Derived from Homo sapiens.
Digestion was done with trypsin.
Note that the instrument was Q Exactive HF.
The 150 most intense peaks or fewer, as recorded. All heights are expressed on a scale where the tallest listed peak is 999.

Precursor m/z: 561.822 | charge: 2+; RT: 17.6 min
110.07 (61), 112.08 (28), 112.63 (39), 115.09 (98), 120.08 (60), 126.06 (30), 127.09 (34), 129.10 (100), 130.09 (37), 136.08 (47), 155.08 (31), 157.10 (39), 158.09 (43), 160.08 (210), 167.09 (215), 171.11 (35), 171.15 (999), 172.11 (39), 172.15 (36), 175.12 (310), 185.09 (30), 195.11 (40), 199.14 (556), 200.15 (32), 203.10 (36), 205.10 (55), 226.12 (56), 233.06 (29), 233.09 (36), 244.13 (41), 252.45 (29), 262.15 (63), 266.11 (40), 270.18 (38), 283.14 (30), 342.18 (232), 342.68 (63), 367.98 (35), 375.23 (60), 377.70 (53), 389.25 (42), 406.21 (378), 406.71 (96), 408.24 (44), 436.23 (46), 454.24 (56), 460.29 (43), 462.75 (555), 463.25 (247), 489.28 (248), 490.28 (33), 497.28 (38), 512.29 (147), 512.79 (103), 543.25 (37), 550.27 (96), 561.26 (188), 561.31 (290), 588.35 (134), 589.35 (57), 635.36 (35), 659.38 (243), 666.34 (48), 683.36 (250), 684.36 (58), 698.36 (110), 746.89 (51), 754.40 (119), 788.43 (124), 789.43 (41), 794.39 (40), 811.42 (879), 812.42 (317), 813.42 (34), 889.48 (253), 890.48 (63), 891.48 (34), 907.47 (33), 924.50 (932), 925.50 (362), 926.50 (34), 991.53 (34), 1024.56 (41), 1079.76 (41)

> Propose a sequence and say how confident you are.
#1 VVLGAH(+57.02)NLSR (fairly high, 90%)

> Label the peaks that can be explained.
y1 175.12 | y2 262.15 | y3 375.23 | y4 489.28 | y5 683.36 | y5^2+ 342.18 | y6 754.40 | y6^2+ 377.70 | y7 811.42 | y7^2+ 406.21 | y8 924.50 | y8^2+ 462.75 | y9^2+ 512.29 | b2 199.14 | y1-NH3 158.09 | y5-NH3 666.34 | y7-NH3 794.39 | y8-NH3 907.47 | y8-NH3^2+ 454.24 | a2 171.15 | int. LG 171.11 | int. VLG 270.18 | int. LGAH(+57.02) 436.23 | Imm-H 110.07 | a2 13C 172.15 | b2 13C 200.15 | y5^2+ 13C 342.68 | y7^2+ 13C 406.71 | y8^2+ 13C 463.25 | y4 13C 490.28 | y9^2+ 13C 512.79 | y5 13C 684.36 | y7 13C 812.42 | y7 13C2 813.42 | y8 13C 925.50 | y8 13C2 926.50

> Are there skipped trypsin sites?
No missed cleavages.

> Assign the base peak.
The ion a2 accounts for m/z 171.15: the first 2 residues (VV), charge 1+, minus CO.